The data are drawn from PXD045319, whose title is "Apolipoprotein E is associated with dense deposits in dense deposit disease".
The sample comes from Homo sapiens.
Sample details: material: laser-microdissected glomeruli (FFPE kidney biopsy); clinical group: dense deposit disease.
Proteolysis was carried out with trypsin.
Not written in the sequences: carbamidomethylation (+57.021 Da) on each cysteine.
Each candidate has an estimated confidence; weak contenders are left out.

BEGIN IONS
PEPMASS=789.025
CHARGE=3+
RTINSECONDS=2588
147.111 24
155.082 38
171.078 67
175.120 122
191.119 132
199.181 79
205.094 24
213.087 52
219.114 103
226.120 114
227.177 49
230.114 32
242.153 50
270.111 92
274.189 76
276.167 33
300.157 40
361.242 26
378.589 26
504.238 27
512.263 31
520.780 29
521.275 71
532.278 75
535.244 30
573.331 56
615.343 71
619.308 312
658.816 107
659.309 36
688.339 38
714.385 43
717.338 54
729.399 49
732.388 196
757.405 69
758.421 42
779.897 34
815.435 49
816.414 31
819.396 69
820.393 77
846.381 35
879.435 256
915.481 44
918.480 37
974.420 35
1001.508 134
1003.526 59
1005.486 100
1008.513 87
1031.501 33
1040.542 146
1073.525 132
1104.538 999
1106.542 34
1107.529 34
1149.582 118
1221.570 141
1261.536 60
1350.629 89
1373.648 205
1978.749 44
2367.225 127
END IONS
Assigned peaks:
- y_9, 1104.538
- y_5, 619.308
- y_7, 879.435
- y_12, 1373.648
- y_6, 732.388
- y_9-CH4SO, 1040.542
- a_2, 191.119
- y_1, 175.120
- internal-PQ, 226.120
- y_11^2+, 658.816
- b_2, 219.114
- internal-GPD, 270.111
- y_2, 274.189
- y_4, 532.278
- b_14, 1261.536
- internal-PD, 213.087
- y_7-CH4SO, 815.435
- y_6-H2O, 714.385
- internal-GP, 155.082
- b_9-H2O, 846.381
- b_11-H2O, 974.420
- internal-AGT, 230.114
- y_8^2+, 504.238
Top candidate: AFAGTGTEEGAGPDPQM(ox)LSEEVR
Match confidence: 0.99
PTMs: oxidation on M17
Elemental formula: C98H153N27O39S
Cleavages seen: 11 of 22
Protein match: Apolipoprotein A-V (APOA5, Q6Q788)
Residues: 260-282
Species: Homo sapiens
Neutral mass: 2364.053 Da
Stretches of unproven order: A1-F2, A3-A11, P13-D14